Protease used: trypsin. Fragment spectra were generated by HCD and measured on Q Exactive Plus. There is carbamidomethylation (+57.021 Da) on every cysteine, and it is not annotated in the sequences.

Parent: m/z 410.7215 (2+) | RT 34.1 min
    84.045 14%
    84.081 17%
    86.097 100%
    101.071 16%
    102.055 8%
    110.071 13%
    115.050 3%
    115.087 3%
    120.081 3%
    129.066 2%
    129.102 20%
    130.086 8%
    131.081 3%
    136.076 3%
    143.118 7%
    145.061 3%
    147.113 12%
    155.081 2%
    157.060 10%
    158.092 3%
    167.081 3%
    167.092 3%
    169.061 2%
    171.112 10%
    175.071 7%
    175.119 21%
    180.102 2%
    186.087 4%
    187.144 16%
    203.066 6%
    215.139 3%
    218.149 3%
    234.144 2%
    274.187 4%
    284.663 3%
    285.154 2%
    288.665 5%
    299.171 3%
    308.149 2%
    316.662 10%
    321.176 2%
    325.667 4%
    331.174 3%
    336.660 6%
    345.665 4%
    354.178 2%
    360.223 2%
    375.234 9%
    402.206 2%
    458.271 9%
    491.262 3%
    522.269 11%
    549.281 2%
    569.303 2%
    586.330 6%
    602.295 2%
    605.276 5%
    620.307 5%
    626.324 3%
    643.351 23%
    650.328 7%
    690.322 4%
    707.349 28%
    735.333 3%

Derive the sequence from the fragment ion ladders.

At charge 2+, a precursor m/z of 410.7215 gives a neutral mass of 819.428 Da.

y ladder (C-terminus first), start = water + proton (19.018):
y1 175.119: +156.101 = R
y2 274.187: +99.068 = V
y3 375.234: +101.047 = T
y4 522.269: +147.035 = M(+15.99)
y5 650.328: +128.059 = Q
y6 707.349: +57.021 = G
Going from the last y ion to the whole peptide (MH+): 113.09 = L/I

Here is the b series, read from the N-terminus and starting from a proton (1.007):
b2 171.112: +170.105 = a gap consistent with A + V, or G + L/I
b3 299.171: +128.059 = Q

The match is the peptide LGQM[+15.9949]TVR. Its calculated mass is 819.427 Da. These steps cannot tell L from I.

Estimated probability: 0.99
Fragment matches: 86.10 is L/I immonium, 707.35 is y6, 643.35 is y6-CH4SO, 175.12 is y1, 101.07 is Q immonium, 84.05 is Q-NH3 immonium, 522.27 is y4, 171.11 is b2, 316.66 is y5-H2O^2, 458.27 is y4-CH4SO, 375.23 is y3, 143.12 is a2, 650.33 is y5, 586.33 is y5-CH4SO, 186.09 is int(GQ), 690.32 is y6-NH3, 274.19 is y2, 325.67 is y5^2, 345.67 is y6-NH3^2, 158.09 is y1-NH3, 299.17 is b3, 354.18 is y6^2, 402.21 is precursor-NH3^2
Likely also present: SDEMNVK [z=2] - 147.11 is y1, 203.07 is b2, 360.22 is y3, 491.26 is y4, 620.31 is y5, 735.33 is y6